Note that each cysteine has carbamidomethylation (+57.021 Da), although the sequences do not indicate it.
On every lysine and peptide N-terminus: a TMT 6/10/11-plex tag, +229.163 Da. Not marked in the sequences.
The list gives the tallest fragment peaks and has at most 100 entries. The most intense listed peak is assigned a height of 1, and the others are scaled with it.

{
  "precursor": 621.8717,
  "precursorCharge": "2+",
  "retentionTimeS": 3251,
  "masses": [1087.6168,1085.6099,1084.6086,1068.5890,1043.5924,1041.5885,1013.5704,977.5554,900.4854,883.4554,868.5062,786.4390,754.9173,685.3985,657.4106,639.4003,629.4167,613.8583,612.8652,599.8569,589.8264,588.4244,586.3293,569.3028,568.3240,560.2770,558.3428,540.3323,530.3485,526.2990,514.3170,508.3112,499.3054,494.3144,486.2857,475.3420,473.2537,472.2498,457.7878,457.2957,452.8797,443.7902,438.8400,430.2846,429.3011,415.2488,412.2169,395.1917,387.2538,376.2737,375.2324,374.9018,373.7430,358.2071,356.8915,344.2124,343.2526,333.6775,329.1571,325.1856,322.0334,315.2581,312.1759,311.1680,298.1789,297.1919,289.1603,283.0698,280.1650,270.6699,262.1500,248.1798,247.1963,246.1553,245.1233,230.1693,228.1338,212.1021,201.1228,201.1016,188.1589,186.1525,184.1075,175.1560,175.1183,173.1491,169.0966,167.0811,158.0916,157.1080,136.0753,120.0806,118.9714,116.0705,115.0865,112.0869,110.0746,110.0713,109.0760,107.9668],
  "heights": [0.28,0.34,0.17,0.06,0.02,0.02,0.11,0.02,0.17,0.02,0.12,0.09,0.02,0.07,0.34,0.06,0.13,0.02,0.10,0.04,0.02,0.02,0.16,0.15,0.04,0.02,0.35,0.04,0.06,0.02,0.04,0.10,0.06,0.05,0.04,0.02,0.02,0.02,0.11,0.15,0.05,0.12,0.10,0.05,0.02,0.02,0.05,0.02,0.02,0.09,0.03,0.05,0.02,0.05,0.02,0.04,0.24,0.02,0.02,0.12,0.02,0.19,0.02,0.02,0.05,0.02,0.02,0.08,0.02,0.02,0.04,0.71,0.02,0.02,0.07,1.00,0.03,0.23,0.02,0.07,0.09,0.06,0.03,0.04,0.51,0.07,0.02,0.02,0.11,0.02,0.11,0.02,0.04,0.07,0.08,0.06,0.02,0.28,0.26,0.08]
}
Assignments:
175.1183 y1 +R
262.1500 y2 +S
375.2324 y3 +L
586.3293 y5 +PN
685.3985 y6 +V
786.4390 y7 +T
900.4854 y8 +N
343.2526 b1 +L
457.2957 b2 +N
558.3428 b3 +T
657.4106 b4 +V
868.5062 b6 +PN
157.1080 y1-H2O
158.0916 y1-NH3
245.1233 y2-NH3
358.2071 y3-NH3
472.2498 y4-NH3
568.3240 y5-H2O
569.3028 y5-NH3
883.4554 y8-NH3
540.3323 b3-H2O
639.4003 b4-H2O
315.2581 a1
429.3011 a2
530.3485 a3
629.4167 a4
612.8652 p-H2O^2+
311.1680 int(VPN)
325.1856 int(PNL)
412.2169 int(NTVP)
112.0869 imm R-NH3
230.1693 whole tag
Putative peptide: LNTVPNLSR, 99%
Modified residues: only the fixed ones
Mass error: -0.5 ppm
Explained intensity: 48%
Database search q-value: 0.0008
Protein's organism: Mus musculus
Order not shown by the fragments: P5-N6

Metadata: This sample is of Mus musculus origin. The sample: material: CD4+ T cell blasts; extract: streptavidin affinity purification; mixed: p110δ-AviTag vs control pull-down, unstimulated vs TCR-stimulated. Proteins were subjected to digestion with trypsin. The spectra come from Q Exactive Plus, and fragmentation was by HCD.